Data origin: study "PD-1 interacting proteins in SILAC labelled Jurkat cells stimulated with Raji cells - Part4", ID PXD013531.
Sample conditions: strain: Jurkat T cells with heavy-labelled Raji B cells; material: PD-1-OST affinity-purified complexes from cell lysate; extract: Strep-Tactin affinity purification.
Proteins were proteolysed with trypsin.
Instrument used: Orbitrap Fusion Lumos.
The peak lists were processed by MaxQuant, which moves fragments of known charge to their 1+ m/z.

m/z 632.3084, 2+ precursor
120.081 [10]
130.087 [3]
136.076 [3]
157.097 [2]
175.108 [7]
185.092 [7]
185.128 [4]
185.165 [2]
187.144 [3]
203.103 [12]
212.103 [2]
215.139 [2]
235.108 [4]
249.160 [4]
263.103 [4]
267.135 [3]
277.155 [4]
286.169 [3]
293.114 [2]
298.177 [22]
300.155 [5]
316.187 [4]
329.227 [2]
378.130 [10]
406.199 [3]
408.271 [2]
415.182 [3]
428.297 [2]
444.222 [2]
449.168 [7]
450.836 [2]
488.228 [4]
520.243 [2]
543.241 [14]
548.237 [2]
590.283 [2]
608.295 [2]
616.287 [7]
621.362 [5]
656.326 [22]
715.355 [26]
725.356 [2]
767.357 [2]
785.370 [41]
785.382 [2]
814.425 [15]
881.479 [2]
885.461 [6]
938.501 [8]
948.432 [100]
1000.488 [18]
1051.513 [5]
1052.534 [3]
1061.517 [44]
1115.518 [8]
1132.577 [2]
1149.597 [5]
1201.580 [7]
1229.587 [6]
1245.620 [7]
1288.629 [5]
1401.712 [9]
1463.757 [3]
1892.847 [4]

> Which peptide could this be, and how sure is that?
TTIYEIQDDR(+10) (confidence 99%)

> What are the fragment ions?
136.08 Y immonium | 175.11 a2 | 185.09 b2-H2O | 185.13 y1 | 187.14 int. TI-CO | 203.10 b2 | 215.14 int. TI | 249.16 int. IY-CO | 277.16 int. IY | 293.11 int. YE | 298.18 b3-H2O | 300.16 y2 | 316.19 b3 | 406.20 int. IYE | 415.18 y3 | 543.24 y4 | 590.28 b5-H2O | 608.30 b5 | 656.33 y5 | 767.36 y6-H2O | 785.37 y6 | 948.43 y7 | 1061.52 y8

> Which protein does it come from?
Gamma-interferon-inducible protein 16 (IFI16, Q16666), residues 331 to 340.

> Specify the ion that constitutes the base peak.
The ion y7 gives the peak at m/z 948.432; it corresponds to the last 7 residues (YEIQDDR), charge 1+.

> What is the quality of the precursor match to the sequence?
m/z (calc) = 632.3082; error = +0.3 ppm.

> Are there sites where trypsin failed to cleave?
None were missed.